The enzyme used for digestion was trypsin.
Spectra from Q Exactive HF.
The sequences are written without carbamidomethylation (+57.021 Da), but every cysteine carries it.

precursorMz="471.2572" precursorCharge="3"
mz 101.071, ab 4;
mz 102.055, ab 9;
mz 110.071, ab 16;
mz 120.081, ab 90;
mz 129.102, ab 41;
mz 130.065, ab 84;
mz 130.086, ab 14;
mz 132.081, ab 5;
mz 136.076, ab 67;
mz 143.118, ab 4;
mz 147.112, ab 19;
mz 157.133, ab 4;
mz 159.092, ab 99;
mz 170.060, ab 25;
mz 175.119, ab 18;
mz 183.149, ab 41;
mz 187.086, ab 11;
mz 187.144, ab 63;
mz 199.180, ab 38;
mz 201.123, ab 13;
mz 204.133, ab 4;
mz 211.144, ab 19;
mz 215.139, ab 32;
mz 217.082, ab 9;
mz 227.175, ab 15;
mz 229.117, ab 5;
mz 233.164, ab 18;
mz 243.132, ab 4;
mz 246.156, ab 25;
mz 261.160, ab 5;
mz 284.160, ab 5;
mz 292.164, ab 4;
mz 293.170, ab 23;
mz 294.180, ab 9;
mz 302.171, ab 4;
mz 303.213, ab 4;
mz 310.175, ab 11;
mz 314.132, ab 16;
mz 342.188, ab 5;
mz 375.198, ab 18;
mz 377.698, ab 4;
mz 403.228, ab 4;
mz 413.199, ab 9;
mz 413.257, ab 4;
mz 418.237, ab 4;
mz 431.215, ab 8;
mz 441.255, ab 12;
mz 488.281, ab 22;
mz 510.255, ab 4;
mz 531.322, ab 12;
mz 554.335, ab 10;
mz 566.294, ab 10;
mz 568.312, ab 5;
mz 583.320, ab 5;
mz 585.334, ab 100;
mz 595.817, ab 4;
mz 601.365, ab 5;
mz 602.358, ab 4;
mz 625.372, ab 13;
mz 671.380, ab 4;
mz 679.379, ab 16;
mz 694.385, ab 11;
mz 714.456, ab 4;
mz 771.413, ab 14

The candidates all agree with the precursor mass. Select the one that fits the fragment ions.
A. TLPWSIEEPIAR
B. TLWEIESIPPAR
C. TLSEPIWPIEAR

C. Matched b and y ions by option: 5 for A, 3 for B and 10 for C.

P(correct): 0.99
Ions assigned:
175.119 → y(1)
246.156 → y(2)
375.198 → y(3)
488.281 → y(4)
585.334 → y(5)
293.170 → y(5)++
771.413 → y(6)
215.139 → b(2)
302.171 → b(3)
431.215 → b(4)
568.312 → y(5)-NH3
377.698 → y(6)-NH3++
284.160 → b(3)-H2O
413.199 → b(4)-H2O
510.255 → b(5)-H2O
187.144 → a(2)
314.132 → SEP internal
102.055 → imm. E
159.092 → imm. W